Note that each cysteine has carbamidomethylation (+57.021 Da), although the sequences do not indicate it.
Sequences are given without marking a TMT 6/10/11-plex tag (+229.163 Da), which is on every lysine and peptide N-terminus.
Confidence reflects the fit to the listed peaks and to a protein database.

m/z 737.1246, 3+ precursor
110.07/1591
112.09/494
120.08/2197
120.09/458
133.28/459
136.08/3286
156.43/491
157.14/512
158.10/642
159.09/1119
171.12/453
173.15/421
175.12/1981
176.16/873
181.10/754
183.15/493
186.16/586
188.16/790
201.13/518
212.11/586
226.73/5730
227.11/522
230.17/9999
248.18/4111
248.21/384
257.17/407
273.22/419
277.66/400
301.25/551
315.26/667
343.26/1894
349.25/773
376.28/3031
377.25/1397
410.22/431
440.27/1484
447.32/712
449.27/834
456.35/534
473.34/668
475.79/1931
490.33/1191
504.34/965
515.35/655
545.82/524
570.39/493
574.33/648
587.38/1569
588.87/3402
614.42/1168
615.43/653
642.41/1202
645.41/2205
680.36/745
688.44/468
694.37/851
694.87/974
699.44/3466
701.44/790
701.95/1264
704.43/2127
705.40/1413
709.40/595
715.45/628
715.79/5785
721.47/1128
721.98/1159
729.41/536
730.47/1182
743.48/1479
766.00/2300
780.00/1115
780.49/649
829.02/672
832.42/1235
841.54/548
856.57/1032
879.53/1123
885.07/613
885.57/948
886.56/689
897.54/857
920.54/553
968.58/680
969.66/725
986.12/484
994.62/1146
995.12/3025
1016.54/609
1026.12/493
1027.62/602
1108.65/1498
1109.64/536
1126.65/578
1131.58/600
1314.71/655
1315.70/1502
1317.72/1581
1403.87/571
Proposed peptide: FIVDKDLLGVM[+15.9949]QK
Match probability: 0.99
Mods: oxidation on M11
Formula: C93[13C]12H176N19[15N]3O26S
Calculated mass: 2208.3160 Da
Precursor mass error: +16.2 ppm
Intensity explained: 36%
Bonds covered: 10 of 12
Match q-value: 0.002
Precursor neutral mass: 2208.352 Da
Annotated peaks: 230.17 tag ion, 715.79 p-CH4SO^3, 588.87 b6^2, 376.28 y1, 645.41 b7^2, 120.08 immonium F, 704.43 b4, 587.38 y3-CH4SO, 743.48 y5-CH4SO, 377.25 b1, 701.95 b8^2, 490.33 b2, 730.47 b9^2, 721.98 b9-H2O^2 isotope, 721.47 b9-H2O^2, 780.00 b10^2, 856.57 y6-CH4SO, 504.34 y2, 349.25 a1, 969.66 y7-CH4SO

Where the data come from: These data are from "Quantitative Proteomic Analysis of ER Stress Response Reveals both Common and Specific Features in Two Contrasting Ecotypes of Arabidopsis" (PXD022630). Sampled organism(s): Arabidopsis thaliana. Conditions of this sample: material: whole seedlings. For digestion, trypsin was used. The fragmentation method was HCD, and the measurements were made on Q Exactive.